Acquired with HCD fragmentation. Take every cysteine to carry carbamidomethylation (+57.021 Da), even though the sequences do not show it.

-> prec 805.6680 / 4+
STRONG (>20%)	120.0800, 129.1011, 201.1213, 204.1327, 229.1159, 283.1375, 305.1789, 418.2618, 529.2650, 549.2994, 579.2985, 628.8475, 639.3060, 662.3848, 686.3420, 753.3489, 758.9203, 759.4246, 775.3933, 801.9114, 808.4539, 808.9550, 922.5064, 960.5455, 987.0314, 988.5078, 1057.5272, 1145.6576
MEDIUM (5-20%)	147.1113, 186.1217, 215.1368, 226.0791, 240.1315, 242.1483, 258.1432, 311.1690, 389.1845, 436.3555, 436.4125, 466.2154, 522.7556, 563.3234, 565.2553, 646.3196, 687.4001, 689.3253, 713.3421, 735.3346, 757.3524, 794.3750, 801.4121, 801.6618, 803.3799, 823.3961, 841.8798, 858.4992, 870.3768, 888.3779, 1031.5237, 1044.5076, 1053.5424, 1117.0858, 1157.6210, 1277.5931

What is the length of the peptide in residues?
It has 29 residues.

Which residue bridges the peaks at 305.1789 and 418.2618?
Measured gap 113.0829 versus residue mass 113.0841: a match to leucine or isoleucine (L/I).

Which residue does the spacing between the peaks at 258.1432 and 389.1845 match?
Observed difference: 131.0413. Matching residue: methionine (M). Residue mass: 131.0405.

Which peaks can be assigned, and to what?
ion	m/z
y1 +K	147.1113
y2 +G	204.1327
y3 +T	305.1789
y4 +L	418.2618
y5 +M	549.2994
y6 +L	662.3848
y9 +AQV	960.5455
y11 +GK	1145.6576
y15^2	758.9203
y16^2 +V	808.4539
y18^2 +EV	922.5064
y19^2 +E	987.0314
b2 +KE	258.1432
b3 +M	389.1845
b5 +EK	646.3196
b8 +TLQ	988.5078
b12^2	753.3489
y1-H2O	129.1011
y2-H2O	186.1217
y4-NH3^2	201.1213
y12-NH3^2	628.8475
b2-H2O	240.1315
b13-NH3^2	794.3750
precursor-NH3^4	801.4121
internal-TL	215.1368
internal-EV	229.1159
internal-LQ	242.1483
y15^2 M+1	759.4246
precursor-NH3^4 M+1	801.6618
precursor-NH3^4 M+2	801.9114
y16^2 M+1	808.9550

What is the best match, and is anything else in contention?
KEMEKTLQQMEEVVGSVQGKAQVLMLTGK (high, 99%)

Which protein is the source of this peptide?
Tetratricopeptide repeat protein 5 (TTC5, Q8N0Z6), residues 48 to 76.